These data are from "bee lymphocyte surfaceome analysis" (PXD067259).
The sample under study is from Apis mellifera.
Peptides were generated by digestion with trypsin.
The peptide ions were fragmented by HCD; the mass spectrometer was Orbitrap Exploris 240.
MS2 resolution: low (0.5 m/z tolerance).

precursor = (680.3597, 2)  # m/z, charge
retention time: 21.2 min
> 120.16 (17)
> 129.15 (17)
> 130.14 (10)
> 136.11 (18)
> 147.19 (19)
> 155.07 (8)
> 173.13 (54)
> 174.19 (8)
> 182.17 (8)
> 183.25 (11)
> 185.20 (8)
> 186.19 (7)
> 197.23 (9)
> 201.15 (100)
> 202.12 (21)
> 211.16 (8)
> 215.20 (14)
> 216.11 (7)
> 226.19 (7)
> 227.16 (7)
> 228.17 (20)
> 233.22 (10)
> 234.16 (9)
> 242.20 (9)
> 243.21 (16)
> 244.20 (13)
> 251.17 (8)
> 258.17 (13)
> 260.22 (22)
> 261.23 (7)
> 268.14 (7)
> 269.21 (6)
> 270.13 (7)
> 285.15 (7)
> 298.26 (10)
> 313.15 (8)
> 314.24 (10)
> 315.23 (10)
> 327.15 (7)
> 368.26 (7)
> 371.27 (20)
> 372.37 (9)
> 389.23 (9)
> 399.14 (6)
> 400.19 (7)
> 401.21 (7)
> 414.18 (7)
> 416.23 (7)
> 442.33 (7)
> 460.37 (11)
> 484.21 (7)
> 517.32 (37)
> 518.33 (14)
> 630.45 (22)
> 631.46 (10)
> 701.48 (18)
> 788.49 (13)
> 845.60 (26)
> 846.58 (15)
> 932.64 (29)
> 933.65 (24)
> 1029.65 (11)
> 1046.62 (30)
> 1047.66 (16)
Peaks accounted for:
129.15: y1-H2O
147.19: y1
173.13: a2
201.15: b2
242.20: y2-H2O
243.21: y2-NH3
260.22: y2
314.24: b3
371.27: y3-H2O
389.23: y3
400.19: a4
442.33: y4-H2O
460.37: y4
517.32: y5
518.33: y5 iso1
630.45: y6
631.46: y6 iso1
701.48: y7
788.49: y8
845.60: y9
846.58: y9 iso1
932.64: y10
1046.62: y11
1047.66: y11 iso1
Putative peptide: AEINSGSALGAEIK
Match probability: 99%
PTMs: none; Molecular formula: C57H98N16O22; Error: +0.5 ppm; Backbone bonds with an ion: 12 of 13; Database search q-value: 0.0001; Protein match: Adenylate kinase (551523, A0A7M7RAT2); Measured neutral mass: 1358.705 Da; Stretches of unproven order: A1-E2